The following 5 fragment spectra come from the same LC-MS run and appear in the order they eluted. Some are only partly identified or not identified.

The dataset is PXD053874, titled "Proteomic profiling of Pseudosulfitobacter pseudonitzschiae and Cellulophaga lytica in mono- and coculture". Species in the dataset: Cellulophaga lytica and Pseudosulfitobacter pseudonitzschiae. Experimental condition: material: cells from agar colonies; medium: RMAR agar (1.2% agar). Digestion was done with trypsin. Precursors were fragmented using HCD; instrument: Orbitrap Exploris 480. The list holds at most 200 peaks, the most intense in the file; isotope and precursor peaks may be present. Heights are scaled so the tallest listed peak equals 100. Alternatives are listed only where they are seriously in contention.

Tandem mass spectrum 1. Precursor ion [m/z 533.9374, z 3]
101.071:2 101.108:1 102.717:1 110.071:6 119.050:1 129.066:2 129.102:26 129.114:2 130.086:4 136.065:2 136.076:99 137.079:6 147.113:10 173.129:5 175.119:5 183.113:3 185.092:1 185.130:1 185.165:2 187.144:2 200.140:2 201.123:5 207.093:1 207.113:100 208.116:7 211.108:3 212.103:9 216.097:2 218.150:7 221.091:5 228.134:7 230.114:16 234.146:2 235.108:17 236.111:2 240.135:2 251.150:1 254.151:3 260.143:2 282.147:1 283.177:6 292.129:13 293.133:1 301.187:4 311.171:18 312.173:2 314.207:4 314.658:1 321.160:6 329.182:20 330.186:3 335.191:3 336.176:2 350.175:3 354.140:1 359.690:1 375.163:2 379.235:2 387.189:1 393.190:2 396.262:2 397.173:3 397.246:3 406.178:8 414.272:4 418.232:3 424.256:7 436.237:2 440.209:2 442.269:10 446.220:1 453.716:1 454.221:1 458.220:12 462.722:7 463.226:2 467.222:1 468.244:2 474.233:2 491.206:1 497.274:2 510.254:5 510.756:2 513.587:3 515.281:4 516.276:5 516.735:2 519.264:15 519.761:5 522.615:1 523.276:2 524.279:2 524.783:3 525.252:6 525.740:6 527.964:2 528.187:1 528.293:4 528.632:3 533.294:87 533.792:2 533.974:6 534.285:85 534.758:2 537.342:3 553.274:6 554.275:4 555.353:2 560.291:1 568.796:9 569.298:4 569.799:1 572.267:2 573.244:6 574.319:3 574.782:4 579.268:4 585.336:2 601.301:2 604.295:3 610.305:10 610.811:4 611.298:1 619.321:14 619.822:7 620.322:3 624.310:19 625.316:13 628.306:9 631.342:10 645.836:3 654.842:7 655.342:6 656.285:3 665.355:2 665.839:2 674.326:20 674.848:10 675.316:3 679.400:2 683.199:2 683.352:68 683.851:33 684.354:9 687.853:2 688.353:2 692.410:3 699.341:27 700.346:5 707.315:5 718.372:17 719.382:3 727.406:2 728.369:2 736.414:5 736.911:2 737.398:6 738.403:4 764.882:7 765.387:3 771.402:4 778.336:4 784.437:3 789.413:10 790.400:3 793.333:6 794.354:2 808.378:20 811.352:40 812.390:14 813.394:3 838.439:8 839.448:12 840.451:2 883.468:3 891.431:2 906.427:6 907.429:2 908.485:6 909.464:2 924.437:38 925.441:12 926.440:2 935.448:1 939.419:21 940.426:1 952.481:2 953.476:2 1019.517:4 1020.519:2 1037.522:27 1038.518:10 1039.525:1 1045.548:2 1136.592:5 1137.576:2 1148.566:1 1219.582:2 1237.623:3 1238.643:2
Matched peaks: 147.113 = y1 +K | 218.150 = y2 +A | 321.160 = y3 +C | 458.220 = y4 +H | 573.244 = y5 +D | 811.352 = y7 +HT | 406.178 = y7²⁺ | 924.437 = y8 +L | 462.722 = y8²⁺ | 1037.522 = y9 +I | 519.264 = y9²⁺ | 1136.592 = y10 +V | 568.796 = y10²⁺ | 619.321 = y11²⁺ +T | 654.842 = y12²⁺ +A | 683.352 = y13²⁺ +G | 764.882 = y14²⁺ +Y | 235.108 = b2 +AY | 292.129 = b3 +G | 129.102 = y1-H2O | 130.086 = y1-NH3 | 200.140 = y2-H2O | 201.123 = y2-NH3 | 440.209 = y4-H2O | 656.285 = y6-H2O | 793.333 = y7-H2O | 397.173 = y7-H2O²⁺ | 906.427 = y8-H2O | 453.716 = y8-H2O²⁺ | 1019.517 = y9-H2O | 510.254 = y9-H2O²⁺ | 560.291 = y10-NH3²⁺ | 645.836 = y12-H2O²⁺ | 207.113 = a2 | 101.071 = int. GA-CO | 129.066 = int. GA | 212.103 = int. GAT-H2O | 221.091 = int. YG | 230.114 = int. GAT | 251.150 = int. LH | 314.207 = int. TVI | 329.182 = int. GATV | 354.140 = int. HTD | 467.222 = int. LHTD | 101.108 = K immonium | 110.071 = H immonium | 136.076 = Y immonium | 137.079 = Y immonium M+1 | 208.116 = a2 M+1 | 236.111 = b2 M+1 | 293.133 = b3 M+1 | 330.186 = int. GATV M+1 | 454.221 = y8-H2O²⁺ M+1 | 463.226 = y8²⁺ M+1 | 510.756 = y9-H2O²⁺ M+1 | 519.761 = y9²⁺ M+1 | 569.298 = y10²⁺ M+1 | 569.799 = y10²⁺ M+2 | 619.822 = y11²⁺ M+1 | 620.322 = y11²⁺ M+2 | 655.342 = y12²⁺ M+1 | 683.851 = y13²⁺ M+1 | 684.354 = y13²⁺ M+2 | 765.387 = y14²⁺ M+1 | 907.429 = y8-H2O M+1 | 925.441 = y8 M+1 | 926.440 = y8 M+2 | 1020.519 = y9-H2O M+1 | 1038.518 = y9 M+1 | 1039.525 = y9 M+2
Proposed sequence: AYGATVILHTDHCAK, probability 0.90
Protein: Fructose-bisphosphate aldolase (Celly_0650, F0RB83)
Location: 96-110

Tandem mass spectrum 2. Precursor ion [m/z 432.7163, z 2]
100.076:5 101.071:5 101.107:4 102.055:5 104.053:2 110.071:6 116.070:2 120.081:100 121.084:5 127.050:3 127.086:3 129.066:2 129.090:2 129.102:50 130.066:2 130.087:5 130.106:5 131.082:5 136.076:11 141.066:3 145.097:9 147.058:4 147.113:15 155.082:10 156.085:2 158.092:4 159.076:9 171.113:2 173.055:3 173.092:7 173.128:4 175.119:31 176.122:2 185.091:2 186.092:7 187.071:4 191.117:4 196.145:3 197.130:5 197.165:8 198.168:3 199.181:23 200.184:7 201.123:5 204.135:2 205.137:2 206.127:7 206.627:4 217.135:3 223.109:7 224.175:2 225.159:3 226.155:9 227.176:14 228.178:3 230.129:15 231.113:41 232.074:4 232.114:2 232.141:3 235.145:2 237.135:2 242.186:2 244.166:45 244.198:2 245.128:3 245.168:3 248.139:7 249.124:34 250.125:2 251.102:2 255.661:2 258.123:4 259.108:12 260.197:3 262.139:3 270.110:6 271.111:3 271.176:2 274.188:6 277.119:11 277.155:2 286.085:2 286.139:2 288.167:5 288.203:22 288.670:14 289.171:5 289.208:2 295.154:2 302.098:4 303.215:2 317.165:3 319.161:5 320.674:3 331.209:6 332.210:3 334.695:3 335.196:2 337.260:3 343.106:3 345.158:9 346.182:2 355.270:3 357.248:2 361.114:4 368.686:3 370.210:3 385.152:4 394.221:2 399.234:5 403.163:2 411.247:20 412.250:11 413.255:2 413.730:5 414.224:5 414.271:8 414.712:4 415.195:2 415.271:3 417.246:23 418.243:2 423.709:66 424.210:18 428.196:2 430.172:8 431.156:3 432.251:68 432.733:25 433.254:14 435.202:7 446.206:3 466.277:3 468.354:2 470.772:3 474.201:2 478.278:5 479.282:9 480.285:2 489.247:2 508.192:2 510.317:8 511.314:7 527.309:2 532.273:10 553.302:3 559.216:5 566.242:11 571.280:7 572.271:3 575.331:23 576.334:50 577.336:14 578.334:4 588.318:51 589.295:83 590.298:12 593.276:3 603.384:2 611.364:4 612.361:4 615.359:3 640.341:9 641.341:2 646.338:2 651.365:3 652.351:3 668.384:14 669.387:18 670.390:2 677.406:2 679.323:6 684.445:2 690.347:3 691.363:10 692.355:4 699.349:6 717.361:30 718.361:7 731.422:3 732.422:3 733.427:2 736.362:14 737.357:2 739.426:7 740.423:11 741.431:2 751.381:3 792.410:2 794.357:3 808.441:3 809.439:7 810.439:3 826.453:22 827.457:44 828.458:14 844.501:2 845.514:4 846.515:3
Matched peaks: 147.113 = y1 +K | 244.166 = y2 +P | 357.248 = y3 +L | 414.271 = y4 +G | 588.318 = y5 +C[+71.0371] | 717.361 = y6 +E | 277.119 = b2 +FE | 129.102 = y1-H2O | 130.087 = y1-NH3 | 226.155 = y2-H2O | 699.349 = y6-H2O | 259.108 = b2-H2O | 249.124 = a2 | 423.709 = prec-H2O²⁺ | 345.158 = int. C[+71.0371]GL | 474.201 = int. EC[+71.0371]GL | 101.107 = K immonium | 102.055 = E immonium | 120.081 = F immonium | 121.084 = F immonium M+1 | 130.106 = y1-H2O M+1 | 245.168 = y2 M+1 | 250.125 = a2 M+1 | 415.271 = y4 M+1 | 424.210 = prec-H2O²⁺ M+1 | 718.361 = y6 M+1
Proposed sequence: FEC[+71.0371]GLPK, probability 0.80

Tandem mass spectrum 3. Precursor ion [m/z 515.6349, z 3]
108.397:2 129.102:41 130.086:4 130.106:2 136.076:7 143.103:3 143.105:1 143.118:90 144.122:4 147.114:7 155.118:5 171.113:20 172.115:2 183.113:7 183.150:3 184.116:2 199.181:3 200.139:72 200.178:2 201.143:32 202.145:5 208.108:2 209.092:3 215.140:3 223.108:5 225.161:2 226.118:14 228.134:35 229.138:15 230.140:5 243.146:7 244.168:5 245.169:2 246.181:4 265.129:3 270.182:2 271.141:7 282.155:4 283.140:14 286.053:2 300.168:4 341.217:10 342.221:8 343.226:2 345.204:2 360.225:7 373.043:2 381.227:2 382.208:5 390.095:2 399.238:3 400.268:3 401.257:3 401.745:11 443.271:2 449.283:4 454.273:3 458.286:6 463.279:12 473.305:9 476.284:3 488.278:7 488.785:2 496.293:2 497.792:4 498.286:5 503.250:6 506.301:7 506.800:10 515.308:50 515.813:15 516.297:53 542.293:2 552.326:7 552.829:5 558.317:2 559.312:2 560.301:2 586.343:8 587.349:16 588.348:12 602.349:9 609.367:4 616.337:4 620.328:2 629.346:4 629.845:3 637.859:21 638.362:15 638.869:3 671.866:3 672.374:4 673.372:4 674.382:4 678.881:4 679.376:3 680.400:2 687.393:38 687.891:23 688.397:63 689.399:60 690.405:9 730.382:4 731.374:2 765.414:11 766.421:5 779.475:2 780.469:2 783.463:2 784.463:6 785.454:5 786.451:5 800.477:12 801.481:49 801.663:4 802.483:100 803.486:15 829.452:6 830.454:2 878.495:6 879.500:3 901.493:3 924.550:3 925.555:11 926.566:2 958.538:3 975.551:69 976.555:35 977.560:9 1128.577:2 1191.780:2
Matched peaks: 147.114 = y1 +K | 246.181 = y2 +V | 360.225 = y3 +N | 473.305 = y4 +I | 602.349 = y5 +E | 765.414 = y6 +Y | 878.495 = y7 +L | 975.551 = y8 +P | 488.278 = y8²⁺ | 552.326 = y9²⁺ +K | 637.859 = y11²⁺ +GN | 687.393 = y12²⁺ +V | 496.293 = y13³⁺ +I | 171.113 = b2 +GI | 270.182 = b3 +V | 779.475 = b8 | 129.102 = y1-H2O | 130.086 = y1-NH3 | 629.346 = y11-NH3²⁺ | 678.881 = y12-NH3²⁺ | 143.118 = a2 | 271.141 = int. VGN | 300.168 = int. GNK | 399.238 = int. VGNK | 503.250 = int. PLYE | 616.337 = int. PLYEI | 136.076 = Y immonium | 130.106 = y1-H2O M+1 | 144.122 = a2 M+1 | 172.115 = b2 M+1 | 488.785 = y8²⁺ M+1 | 552.829 = y9²⁺ M+1 | 629.845 = y11-NH3²⁺ M+1 | 638.362 = y11²⁺ M+1 | 638.869 = y11²⁺ M+2 | 687.891 = y12²⁺ M+1 | 766.421 = y6 M+1 | 879.500 = y7 M+1 | 976.555 = y8 M+1 | 977.560 = y8 M+2
Proposed sequence: GIVGNKPLYEINVK picked at isotope +1, probability 0.99
Share of listed intensity explained: 35%
Bonds covered: 12 of 13
Protein: DUF2314 domain-containing protein (Celly_1107, F0RFI8)
Location: 102-115

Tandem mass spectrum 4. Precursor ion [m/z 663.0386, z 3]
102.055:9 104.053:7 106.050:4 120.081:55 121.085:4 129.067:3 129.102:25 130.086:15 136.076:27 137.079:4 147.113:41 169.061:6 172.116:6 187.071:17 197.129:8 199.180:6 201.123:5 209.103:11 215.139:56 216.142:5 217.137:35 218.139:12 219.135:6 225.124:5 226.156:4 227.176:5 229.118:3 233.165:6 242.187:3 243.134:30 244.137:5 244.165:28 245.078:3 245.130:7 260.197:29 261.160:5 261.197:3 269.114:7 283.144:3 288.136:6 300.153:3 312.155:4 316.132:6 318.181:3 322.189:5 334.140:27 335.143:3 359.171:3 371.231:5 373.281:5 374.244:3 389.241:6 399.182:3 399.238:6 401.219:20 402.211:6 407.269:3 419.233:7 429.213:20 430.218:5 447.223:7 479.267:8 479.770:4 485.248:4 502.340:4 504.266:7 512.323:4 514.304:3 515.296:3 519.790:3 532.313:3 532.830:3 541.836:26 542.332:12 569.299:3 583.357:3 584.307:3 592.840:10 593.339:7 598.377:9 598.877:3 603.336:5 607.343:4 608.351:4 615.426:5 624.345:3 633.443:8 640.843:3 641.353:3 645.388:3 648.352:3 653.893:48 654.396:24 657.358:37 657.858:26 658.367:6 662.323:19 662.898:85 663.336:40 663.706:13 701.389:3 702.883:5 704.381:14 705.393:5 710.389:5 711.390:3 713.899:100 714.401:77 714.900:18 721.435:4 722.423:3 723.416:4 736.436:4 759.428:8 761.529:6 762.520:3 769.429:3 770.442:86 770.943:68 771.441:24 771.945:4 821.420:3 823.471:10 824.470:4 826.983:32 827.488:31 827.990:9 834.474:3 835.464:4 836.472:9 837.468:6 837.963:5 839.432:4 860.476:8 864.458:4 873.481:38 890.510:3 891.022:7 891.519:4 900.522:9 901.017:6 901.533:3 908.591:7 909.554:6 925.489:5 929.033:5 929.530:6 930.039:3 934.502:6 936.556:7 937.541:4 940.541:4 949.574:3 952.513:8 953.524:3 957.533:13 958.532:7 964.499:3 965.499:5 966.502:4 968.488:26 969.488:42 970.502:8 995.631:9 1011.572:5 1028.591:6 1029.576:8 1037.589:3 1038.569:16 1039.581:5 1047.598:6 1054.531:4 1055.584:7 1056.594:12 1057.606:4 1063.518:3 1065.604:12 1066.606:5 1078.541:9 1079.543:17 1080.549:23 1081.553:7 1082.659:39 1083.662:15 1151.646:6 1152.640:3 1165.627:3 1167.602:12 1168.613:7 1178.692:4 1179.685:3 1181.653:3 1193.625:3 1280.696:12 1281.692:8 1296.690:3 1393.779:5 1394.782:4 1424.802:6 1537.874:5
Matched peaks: 147.113 = y1 +K | 260.197 = y2 +I | 389.241 = y3 +E | 504.266 = y4 +D | 603.336 = y5 +V | 704.381 = y6 +T | 860.476 = y8 +GV | 957.533 = y9 +P | 479.267 = y9²⁺ | 592.840 = y11²⁺ +RA | 657.358 = y12²⁺ +E | 713.899 = y13²⁺ +L | 770.442 = y14²⁺ +L | 826.983 = y15²⁺ +L | 900.522 = y16²⁺ +F | 929.033 = y17²⁺ +G | 187.071 = b2 +EG | 334.140 = b3 +F | 447.223 = b4 +L | 1029.576 = b9 | 515.296 = b9²⁺ | 129.102 = y1-H2O | 130.086 = y1-NH3 | 242.187 = y2-H2O | 371.231 = y3-H2O | 1296.690 = y12-NH3 | 648.352 = y12-H2O²⁺ | 169.061 = b2-H2O | 316.132 = b3-H2O | 429.213 = b4-H2O | 1011.572 = b9-H2O | 1165.627 = b11-H2O | 102.055 = a1 | 419.233 = a4 | 199.180 = int. LL-CO | 201.123 = int. VT | 215.139 = int. LE-CO | 225.124 = int. LE-H2O | 227.176 = int. LL | 233.165 = int. FL-CO | 243.134 = int. LE | 245.078 = int. DE | 261.160 = int. FL | 318.181 = int. GFL | 374.244 = int. FLL | 399.238 = int. LER | 512.323 = int. LLER | 120.081 = F immonium | 121.085 = F immonium M+1 | 216.142 = int. LE-CO M+1 | 244.137 = int. LE M+1 | 335.143 = b3 M+1 | 430.218 = b4-H2O M+1 | 479.770 = y9²⁺ M+1 | 593.339 = y11²⁺ M+1 | 657.858 = y12²⁺ M+1 | 714.401 = y13²⁺ M+1 | 714.900 = y13²⁺ M+2 | 770.943 = y14²⁺ M+1 | 771.441 = y14²⁺ M+2 | 771.945 = y14²⁺ M+3 | 827.488 = y15²⁺ M+1 | 827.990 = y15²⁺ M+2 | 901.017 = y16²⁺ M+1 | 929.530 = y17²⁺ M+1 | 930.039 = y17²⁺ M+2 | 958.532 = y9 M+1
Proposed sequence: EGFLLLERAPGVTVDEIK picked at isotope +1, probability 0.99
Share of listed intensity explained: 48%
Bonds covered: 15 of 17
Protein: 3-oxoacid CoA-transferase, B subunit (Celly_1410, F0RHX3)
Location: 182-199

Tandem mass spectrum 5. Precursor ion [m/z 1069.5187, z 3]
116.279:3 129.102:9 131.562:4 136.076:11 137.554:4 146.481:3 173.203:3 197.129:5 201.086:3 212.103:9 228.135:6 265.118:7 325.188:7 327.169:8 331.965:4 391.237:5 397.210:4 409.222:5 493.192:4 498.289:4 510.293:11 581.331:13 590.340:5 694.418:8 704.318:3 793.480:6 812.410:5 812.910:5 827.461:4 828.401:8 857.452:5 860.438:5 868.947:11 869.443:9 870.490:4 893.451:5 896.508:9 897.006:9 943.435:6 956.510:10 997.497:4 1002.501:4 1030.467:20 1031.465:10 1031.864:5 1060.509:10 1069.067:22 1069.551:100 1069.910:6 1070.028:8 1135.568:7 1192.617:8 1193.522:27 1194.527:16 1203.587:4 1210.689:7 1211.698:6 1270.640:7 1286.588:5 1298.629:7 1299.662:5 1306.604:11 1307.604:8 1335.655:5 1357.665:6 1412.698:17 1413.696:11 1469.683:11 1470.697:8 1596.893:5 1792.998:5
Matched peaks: 409.222 = y3 +YAR | 828.401 = y7 | 943.435 = y8 +D | 1030.467 = y9 +S | 1193.522 = y10 +Y | 1306.604 = y11 +L | 1469.683 = y12 +Y | 1298.629 = b11 | 1412.698 = b12 +N | 812.410 = b14²⁺ +PN | 868.947 = b15²⁺ +L | 1002.501 = y17-NH3²⁺ | 860.438 = b15-NH3²⁺ | 325.188 = int. INP | 136.076 = Y immonium | 812.910 = b14²⁺ M+1 | 869.443 = b15²⁺ M+1 | 1031.465 = y9 M+1 | 1194.527 = y10 M+1 | 1307.604 = y11 M+1 | 1413.696 = b12 M+1 | 1470.697 = y12 M+1
Proposed sequence: YGVDLGFRYNINPNLYLYSDANYAYAR picked at isotope +1, probability 0.90
Share of listed intensity explained: 35%
Bonds covered: 10 of 26
Protein: TonB-dependent receptor (Celly_3126, F0RDY8)
Location: 594-620